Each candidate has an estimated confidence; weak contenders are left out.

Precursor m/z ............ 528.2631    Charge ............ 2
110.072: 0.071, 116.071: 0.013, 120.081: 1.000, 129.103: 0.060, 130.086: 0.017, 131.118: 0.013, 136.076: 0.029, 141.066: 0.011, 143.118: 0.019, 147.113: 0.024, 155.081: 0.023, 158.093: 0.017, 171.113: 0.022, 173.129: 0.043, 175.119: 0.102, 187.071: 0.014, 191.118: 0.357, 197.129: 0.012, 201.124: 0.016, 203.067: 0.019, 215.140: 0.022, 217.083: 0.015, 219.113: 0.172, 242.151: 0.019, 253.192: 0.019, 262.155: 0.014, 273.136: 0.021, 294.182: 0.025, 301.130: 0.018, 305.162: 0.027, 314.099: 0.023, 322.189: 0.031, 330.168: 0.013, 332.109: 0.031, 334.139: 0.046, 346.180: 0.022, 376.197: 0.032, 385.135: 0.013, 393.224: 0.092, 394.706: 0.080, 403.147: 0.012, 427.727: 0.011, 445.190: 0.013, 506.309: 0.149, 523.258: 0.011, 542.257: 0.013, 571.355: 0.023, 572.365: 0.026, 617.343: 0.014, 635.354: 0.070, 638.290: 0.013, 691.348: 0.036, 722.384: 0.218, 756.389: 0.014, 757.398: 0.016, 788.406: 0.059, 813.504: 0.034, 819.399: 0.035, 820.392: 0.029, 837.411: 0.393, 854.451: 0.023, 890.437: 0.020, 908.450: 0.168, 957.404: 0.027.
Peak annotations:
ion	m/z
y1	175.119
y2	322.189
y3	393.224
y4	506.309
y5	635.354
y6	722.384
y7	837.411
y8	908.450
b2	219.113
b3	334.139
y1-NH3	158.093
y2-NH3	305.162
y3-NH3	376.197
y5-H2O	617.343
y7-H2O	819.399
y7-NH3	820.392
y8-H2O	890.437
a2	191.118
int(AD)	187.071
int(DS)	203.067
int(SE)	217.083
int(DSE-H2O)	314.099
int(SEI)	330.168
int(DSE)	332.109
int(ADSE)	403.147
int(DSEI)	445.190
imm(F)	120.081
Top candidate: FADSEIAFR
Certainty: very high, 99%
Modifications: none; Formula: C48H70N12O15; Theoretical neutral mass: 1054.5084 Da; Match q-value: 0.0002; Observed mass: 1054.512 Da; Order taken from the database: none

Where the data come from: Protein cleavage by trypsin. Acquisition: HCD on Q Exactive.